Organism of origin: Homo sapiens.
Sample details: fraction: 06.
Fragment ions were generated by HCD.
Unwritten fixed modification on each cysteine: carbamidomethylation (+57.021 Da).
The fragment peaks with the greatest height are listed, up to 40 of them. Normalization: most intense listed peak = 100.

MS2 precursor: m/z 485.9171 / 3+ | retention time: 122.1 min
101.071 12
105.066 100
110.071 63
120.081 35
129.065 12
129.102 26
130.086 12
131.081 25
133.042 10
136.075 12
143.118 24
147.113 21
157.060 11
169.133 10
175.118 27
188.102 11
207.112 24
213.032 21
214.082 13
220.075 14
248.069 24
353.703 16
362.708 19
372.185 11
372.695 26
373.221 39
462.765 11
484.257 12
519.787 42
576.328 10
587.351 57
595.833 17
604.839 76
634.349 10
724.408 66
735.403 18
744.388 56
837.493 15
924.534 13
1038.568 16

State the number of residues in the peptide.
It contains 13 residues.

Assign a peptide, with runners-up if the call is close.
SCGINSLHTLPTR
Match probability: 99%

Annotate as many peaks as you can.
{"H immonium": 110.071, "C(cam) immonium": 133.042, "y1": 175.118, "a2": 220.075, "b2": 248.069, "y6-H2O^2": 353.703, "y6^2": 362.708, "internal GINS": 372.185, "y3": 373.221, "y8^2": 462.765, "y9^2": 519.787, "y10^2": 576.328, "y5": 587.351, "y11-H2O^2": 595.833, "y11^2": 604.839, "y6": 724.408, "y7": 837.493, "y9": 1038.568}

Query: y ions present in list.
y1, y3, y5, y6, y7, y8, y9, y10 and y11.